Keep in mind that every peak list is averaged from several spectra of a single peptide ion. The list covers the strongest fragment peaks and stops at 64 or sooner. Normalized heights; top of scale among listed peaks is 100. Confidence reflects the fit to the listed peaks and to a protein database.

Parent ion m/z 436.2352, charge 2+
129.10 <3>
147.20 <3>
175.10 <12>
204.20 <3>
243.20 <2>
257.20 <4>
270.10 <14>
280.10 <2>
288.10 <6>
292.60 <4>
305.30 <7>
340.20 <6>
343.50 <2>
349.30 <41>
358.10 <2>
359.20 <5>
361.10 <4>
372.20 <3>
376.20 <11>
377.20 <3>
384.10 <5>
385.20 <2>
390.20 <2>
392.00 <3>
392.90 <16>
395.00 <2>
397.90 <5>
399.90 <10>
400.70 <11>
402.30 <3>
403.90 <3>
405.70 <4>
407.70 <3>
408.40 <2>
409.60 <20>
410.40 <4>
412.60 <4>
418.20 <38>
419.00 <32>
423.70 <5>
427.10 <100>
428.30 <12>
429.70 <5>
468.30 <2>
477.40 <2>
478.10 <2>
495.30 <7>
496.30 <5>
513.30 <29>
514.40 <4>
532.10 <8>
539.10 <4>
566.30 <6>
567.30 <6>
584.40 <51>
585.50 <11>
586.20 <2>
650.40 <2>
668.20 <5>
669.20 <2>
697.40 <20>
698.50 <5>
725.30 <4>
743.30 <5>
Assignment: SSLAHATGK
Match confidence: 0.99
Lower-ranked matches: n/a
Elemental formula: C36H62N12O13; Cleavages seen: 8 of 8; Protein match: Sporulation-specific protein 15 (spo15, Q10411)
Fragment ions: [(129.10, "y1-H2O"), (175.10, "b2"), (204.20, "y2"), (270.10, "b3-H2O"), (305.30, "y3"), (349.30, "y7²⁺"), (376.20, "y4"), (377.20, "y4+i"), (392.90, "y8²⁺"), (427.10, "parent-H2O²⁺"), (468.30, "a5"), (495.30, "y5-H2O"), (513.30, "y5"), (514.40, "y5+i"), (566.30, "y6-H2O"), (584.40, "y6"), (585.50, "y6+i"), (650.40, "b7-H2O"), (697.40, "y7"), (698.50, "y7+i"), (725.30, "b8")]

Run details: Sample: Schizosaccharomyces pombe. Tandem mass spectra were obtained by CID. Expect fragment mass errors of up to 0.5 m/z.